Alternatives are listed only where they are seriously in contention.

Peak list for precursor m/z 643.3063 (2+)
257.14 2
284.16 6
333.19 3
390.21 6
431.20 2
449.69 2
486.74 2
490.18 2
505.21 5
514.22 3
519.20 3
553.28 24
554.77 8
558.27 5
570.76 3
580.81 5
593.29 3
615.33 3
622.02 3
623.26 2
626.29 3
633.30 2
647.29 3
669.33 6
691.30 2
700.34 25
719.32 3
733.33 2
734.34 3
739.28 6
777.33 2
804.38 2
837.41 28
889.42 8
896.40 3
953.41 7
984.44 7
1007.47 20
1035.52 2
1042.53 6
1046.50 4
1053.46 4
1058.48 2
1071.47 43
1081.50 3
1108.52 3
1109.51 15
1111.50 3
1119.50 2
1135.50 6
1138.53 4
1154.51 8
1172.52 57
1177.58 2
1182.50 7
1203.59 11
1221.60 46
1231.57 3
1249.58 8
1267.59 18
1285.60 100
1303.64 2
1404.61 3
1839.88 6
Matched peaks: {"b(3)-H2O": 284.16, "y(2)": 333.19, "y(3)": 390.21, "b(4)-H2O": 431.20, "int(SM(+15.99)HF)": 519.20, "y(4)": 553.28, "b(6)-CH4SO": 669.33, "y(5)": 700.34, "b(6)": 733.33, "y(6)": 837.41, "b(8)-CH4SO": 889.42, "b(7)": 896.40, "b(8)": 953.41, "y(7)": 984.44, "y(8)-CH4SO": 1007.47, "y(8)-H2O": 1053.46, "y(8)": 1071.47, "y(9)-CH4SO": 1108.52, "y(9)-H2O": 1154.51, "y(9)": 1172.52, "parent": 1285.60}
Top hit: LTSM(+15.99)HFYGWK - secure
Modifications: oxidation on M4 | Formula: C61H84N14O15S | Monoisotopic mass: 1284.5961 Da | Precursor error: +1.5 ppm | Observed mass: 1284.598 Da

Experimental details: Taxonomy: Mus musculus. Sample details: treatment: proximity-dependent biotinylation of Lima1 interactors; extract: anti-biotin antibody enrichment of biotinylated peptides. Protease: trypsin. The mass spectrometer used for acquisition was timsTOF Pro. Multiply charged fragments may be listed at their singly charged m/z, since the data were charge-deconvoluted.